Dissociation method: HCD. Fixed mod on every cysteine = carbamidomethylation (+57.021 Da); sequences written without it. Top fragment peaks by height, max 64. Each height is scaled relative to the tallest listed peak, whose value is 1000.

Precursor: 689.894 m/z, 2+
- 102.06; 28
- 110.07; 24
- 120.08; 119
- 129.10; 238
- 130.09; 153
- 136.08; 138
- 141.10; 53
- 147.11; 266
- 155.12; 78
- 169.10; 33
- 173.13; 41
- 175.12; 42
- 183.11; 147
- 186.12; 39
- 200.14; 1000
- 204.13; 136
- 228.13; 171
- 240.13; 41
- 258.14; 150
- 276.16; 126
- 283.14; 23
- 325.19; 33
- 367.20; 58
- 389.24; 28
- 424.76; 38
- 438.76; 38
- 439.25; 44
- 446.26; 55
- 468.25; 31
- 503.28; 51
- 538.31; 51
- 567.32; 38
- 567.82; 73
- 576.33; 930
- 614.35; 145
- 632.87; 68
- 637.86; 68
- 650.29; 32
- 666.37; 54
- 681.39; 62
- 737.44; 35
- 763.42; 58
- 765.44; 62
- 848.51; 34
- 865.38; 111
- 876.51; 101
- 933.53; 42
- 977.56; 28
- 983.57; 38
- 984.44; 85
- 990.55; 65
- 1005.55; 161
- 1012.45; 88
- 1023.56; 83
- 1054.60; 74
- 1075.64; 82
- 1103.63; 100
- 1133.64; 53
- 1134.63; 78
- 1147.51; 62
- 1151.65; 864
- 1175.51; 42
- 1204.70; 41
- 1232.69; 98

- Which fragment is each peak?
  147.11 = y1 +K, 276.16 = y2 +E, 389.24 = y3 +L, 446.26 = y4 +G, 614.35 = y6 +PA, 983.57 = y9 +NRV, 1054.60 = y10 +A, 1151.65 = y11 +P, 576.33 = y11^2+, 632.87 = y12^2+ +L, 228.13 = b2 +NL, 325.19 = b3 +P, 666.37 = b6 +ANR, 765.44 = b7 +V, 933.53 = b9 +PA, 990.55 = b10 +G, 1103.63 = b11 +L, 129.10 = y1-H2O, 130.09 = y1-NH3, 258.14 = y2-H2O, 1133.64 = y11-H2O, 1134.63 = y11-NH3, 567.32 = y11-H2O^2+, 567.82 = y11-NH3^2+, 200.14 = a2, 737.44 = a7, 1075.64 = a11, 681.39 = precursor-NH3^2+, 141.10 = internal-PA-CO, 169.10 = internal-PA, 283.14 = internal-PAN, 468.25 = internal-PAGLE, 538.31 = internal-PANRV, 102.06 = Imm-E

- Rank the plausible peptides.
  NLPANRVPAGLEK 99%

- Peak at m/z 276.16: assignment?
  Identity of m/z 276.16: y2 - the last 2 residues (EK), charge 1+.

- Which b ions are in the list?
  b2, b3, b6, b7, b9, b10 and b11.

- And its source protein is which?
  D-dopachrome decarboxylase (DDT, P30046), residues 9 to 21 (shared; other genes: 1).

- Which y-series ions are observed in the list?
  y1, y2, y3, y4, y6, y9, y10, y11 and y12.